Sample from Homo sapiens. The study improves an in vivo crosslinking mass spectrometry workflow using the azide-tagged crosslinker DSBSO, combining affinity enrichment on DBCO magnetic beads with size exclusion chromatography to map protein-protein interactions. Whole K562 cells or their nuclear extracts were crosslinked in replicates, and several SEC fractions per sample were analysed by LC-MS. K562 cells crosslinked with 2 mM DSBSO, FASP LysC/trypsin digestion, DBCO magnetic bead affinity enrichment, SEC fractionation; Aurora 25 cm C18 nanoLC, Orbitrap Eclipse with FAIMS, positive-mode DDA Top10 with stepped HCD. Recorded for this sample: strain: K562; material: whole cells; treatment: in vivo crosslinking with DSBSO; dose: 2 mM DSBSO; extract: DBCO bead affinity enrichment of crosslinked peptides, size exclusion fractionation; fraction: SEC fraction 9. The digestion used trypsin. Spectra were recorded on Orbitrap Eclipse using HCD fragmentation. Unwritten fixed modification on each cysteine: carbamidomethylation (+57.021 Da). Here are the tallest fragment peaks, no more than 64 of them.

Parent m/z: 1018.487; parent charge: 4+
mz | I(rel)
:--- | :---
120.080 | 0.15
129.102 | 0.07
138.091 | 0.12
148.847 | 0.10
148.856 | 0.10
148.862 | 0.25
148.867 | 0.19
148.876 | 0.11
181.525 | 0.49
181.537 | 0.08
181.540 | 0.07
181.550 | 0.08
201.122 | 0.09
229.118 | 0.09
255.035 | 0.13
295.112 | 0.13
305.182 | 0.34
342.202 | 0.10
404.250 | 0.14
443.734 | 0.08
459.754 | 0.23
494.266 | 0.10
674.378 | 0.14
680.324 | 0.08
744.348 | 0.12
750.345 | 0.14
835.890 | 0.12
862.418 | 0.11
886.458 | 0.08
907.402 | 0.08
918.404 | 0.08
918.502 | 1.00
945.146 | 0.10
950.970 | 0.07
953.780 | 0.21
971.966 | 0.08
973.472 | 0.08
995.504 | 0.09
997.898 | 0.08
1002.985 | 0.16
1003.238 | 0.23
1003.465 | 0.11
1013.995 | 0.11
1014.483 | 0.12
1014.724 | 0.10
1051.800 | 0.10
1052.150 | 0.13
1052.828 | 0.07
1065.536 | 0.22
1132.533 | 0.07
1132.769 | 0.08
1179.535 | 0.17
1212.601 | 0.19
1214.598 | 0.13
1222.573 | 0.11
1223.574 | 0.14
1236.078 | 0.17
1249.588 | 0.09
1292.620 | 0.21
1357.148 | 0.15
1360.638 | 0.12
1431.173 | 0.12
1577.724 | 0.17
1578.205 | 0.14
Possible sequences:
1) EGPEGANLFIYHLPQEFGDQDLLQM(ox)FM(ox)PFGNVVSAK (90%)
Modified residues: oxidation on M25 and oxidation on M27
Molecular formula: C185H272N44O56S2
Monoisotopic mass: 4069.9230 Da
Cleavages seen: 11 of 35
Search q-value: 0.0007
Protein match: CUGBP Elav-like family member 1 (CELF1, Q92879)
Location: 396-431
Measured neutral mass: 4069.919 Da
Fragment assignments: y3 at 305.182 | y4 at 404.250 | y7 at 674.378 | y9 at 918.502 | y9^2 at 459.754 | y10 at 1065.536 | y11 at 1212.601 | y12^2 at 680.324 | y13^2 at 744.348 | b17^2 at 971.966 | b21^2 at 1179.535 | b22^2 at 1236.078 | b23^2 at 1292.620 | y1-18 at 129.102 | y2-17 at 201.122 | b8-18 at 750.345 | int DLL at 342.202 | immonium F at 120.080